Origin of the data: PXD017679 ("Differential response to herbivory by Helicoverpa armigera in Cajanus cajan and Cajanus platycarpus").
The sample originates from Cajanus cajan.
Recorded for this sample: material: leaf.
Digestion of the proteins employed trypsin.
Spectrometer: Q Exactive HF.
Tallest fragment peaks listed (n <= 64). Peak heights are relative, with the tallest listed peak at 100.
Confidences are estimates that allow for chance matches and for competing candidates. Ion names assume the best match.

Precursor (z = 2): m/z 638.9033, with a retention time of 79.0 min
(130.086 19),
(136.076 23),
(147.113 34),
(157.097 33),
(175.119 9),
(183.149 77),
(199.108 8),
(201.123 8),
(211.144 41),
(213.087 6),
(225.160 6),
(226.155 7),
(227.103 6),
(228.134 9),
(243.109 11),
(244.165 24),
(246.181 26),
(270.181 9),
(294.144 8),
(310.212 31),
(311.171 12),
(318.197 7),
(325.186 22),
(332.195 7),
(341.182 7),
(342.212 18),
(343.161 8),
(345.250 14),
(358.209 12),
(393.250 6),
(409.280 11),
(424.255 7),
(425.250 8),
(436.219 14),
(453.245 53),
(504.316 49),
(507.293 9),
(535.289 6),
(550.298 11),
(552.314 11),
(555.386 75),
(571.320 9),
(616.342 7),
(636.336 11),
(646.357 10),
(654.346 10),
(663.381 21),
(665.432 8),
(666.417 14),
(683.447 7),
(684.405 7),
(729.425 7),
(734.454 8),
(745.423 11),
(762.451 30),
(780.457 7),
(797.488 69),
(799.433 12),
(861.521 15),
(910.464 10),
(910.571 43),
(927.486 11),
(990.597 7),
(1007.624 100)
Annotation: y1-NH3 = 130.086 | y1 = 147.113 | b2 = 157.097 | int. LP-CO = 183.149 | int. LP = 211.144 | int. LN = 228.134 | int. NQ = 243.109 | y2 = 246.181 | b3 = 270.181 | int. VLP = 310.212 | int. PLN = 325.186 | y3 = 345.250 | int. PIVV = 409.280 | int. PLNQ = 453.245 | y9²⁺ = 504.316 | int. PLNQP = 550.298 | y5 = 555.386 | int. PLNQPI = 663.381 | y6-NH3 = 666.417 | y6 = 683.447 | y7-NH3 = 780.457 | y7 = 797.488 | y8 = 910.571 | y9-NH3 = 990.597 | y9 = 1007.624
Best candidate: GVLPLNQPIVVK
Match confidence: secure
Also possible: none
Molecular formula: C60H105N15O15 | Monoisotopic mass: 1275.7915 Da | Share of listed intensity explained: 66% | Backbone bonds with an ion: 9 of 11 | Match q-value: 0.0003 | Organism: Cajanus cajan | Neutral mass: 1275.792 Da | Order not shown by the fragments: G1-V2, P8-I9
Likely also present: NPVLTEYAVQDLNVNPK, charge 3, m/z 638.67; its peaks: y2 = 244.165 | b3 = 311.171 | y3 = 358.209 | b4 = 424.255 | y5 = 571.320 | b6 = 654.346 | y6 = 684.405 | y7 = 799.433 | y8 = 927.486